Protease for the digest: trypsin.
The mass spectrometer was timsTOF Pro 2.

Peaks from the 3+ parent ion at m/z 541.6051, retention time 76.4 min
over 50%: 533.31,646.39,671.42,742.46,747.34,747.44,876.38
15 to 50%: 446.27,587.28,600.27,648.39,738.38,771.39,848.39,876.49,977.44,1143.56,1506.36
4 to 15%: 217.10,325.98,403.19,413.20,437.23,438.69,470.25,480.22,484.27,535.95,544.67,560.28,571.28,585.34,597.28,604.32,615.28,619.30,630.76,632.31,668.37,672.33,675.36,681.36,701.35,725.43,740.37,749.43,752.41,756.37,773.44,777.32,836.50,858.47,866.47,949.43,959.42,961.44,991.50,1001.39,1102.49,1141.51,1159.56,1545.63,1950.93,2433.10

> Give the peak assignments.
533.31 (y4); 747.34 (b6); 747.44 (y6); 876.38 (b7); 646.39 (y5); 977.44 (b8); 876.49 (y7); 738.38 (y12++); 446.27 (y3); 848.39 (a7); 959.42 (b8-H2O); 604.32 (a5); 858.47 (y7-H2O); 681.36 (y11++); 480.22 (b8-H2O++); 949.43 (a8); 632.31 (b5); 991.50 (y8); 615.28 (b5-NH3); 438.69 (b7++)

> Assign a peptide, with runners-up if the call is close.
- FNRDVDETISWIK: 0.99

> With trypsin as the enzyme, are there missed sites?
After R3; 1 in total.

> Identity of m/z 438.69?
Peak m/z 438.69 -> b7++: the first 7 residues (FNRDVDE), charge 2+.

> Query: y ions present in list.
y3, y4, y5, y6, y7, y8, y11 and y12.

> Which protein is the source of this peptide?
Spectrin alpha chain, non-erythrocytic 1 (SPTAN1, Q13813), residues 260 to 272.